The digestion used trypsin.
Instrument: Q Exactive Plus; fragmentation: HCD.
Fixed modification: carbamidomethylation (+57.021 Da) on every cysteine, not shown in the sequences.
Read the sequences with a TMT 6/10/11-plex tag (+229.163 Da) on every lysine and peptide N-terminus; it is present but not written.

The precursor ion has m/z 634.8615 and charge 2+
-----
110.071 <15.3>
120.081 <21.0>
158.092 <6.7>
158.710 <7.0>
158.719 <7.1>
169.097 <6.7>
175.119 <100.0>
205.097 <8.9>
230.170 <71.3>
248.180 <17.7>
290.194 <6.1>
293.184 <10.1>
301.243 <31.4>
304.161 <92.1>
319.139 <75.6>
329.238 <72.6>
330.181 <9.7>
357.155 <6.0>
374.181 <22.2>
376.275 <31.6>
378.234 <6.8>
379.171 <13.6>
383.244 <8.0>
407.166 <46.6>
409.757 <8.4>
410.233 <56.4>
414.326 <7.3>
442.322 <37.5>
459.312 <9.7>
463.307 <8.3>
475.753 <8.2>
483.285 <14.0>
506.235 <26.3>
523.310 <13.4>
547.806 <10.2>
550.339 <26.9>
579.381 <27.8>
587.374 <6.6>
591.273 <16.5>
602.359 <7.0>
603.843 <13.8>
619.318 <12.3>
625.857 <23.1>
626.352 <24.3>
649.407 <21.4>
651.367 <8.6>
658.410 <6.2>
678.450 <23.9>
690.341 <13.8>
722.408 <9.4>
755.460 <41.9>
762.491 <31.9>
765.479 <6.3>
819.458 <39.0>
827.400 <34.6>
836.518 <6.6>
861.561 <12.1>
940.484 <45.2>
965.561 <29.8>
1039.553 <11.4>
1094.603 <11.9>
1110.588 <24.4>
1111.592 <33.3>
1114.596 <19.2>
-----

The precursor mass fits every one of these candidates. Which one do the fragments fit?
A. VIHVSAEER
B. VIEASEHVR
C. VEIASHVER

A; VIHVSAEER.

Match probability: 99%
Peak labels:
y1 175.119
y2 304.161
b1 329.238
tag ion 230.170
y8 940.484
b2 442.322
y7 827.400
a1 301.243
b7 965.561
b3 579.381
prec-NH3++ 626.352
b4 678.450
prec-H2O++ 625.857
y5 591.273
imm. H 110.071
b7++ 483.285
y6 690.341
b8 1094.603
b8++ 547.806
b6-H2O++ 409.757
b5++ 383.244
a2 414.326
y1-NH3 158.092
b6 836.518
b5 765.479